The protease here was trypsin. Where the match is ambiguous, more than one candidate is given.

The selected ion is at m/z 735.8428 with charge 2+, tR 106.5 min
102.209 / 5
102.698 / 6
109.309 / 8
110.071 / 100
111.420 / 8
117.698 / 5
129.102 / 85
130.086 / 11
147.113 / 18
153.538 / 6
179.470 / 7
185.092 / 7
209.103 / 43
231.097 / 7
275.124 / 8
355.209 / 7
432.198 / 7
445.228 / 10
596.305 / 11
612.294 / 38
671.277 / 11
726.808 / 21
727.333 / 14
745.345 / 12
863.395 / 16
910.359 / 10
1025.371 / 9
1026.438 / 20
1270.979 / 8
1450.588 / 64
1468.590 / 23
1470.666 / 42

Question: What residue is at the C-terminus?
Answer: The residue is lysine (K).

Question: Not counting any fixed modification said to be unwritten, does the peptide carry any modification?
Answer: Yep: carbamidomethylation on C9.

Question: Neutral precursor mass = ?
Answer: First m/z − 1.00728, then × 2: 1469.671 Da.

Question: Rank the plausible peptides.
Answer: ETITYHNPC[Carbamidomethyl]HAK (confident, 99%)

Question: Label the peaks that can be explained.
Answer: y1+ +K (147.11), y3+ +HA (355.21), y5+ +PC[Carbamidomethyl] (612.29), y7+ +HN (863.40), y7++ (432.20), y8+ +Y (1026.44), b2+ +ET (231.10), b4+ +IT (445.23), b6+ +YH (745.35), y1-H2O+ (129.10), y1-NH3+ (130.09), precursor-NH3++ (727.33), int. HA (209.10), imm. H (110.07)

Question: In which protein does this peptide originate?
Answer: Glycolate oxidase iron-sulfur subunit (BCM300_00687, A0A238GV58, Helicobacter pylori), residues 320 to 331 (not unique: other genes encoding it, 16).